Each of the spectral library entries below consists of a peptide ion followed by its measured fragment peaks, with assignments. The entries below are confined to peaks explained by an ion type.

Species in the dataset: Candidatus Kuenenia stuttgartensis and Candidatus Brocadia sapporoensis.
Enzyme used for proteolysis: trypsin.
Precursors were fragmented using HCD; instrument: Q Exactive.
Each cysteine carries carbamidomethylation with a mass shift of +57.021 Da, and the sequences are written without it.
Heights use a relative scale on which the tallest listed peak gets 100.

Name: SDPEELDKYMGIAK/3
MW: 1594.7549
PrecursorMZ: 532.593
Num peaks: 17
129.103 100 y1-18
130.087 29 y1-17
136.076 38 Imm-Y
147.113 45 y1
175.072 46 a2
200.140 8 y2-18
201.124 96 y2-17
203.067 33 b2
218.151 35 y2
356.146 27 int PEE
388.257 17 y4
519.298 17 y5
639.826 7 y11-18^2
682.362 16 y6
697.356 9 y12^2
810.457 7 y7
925.484 9 y8
Assignment confidence: 99%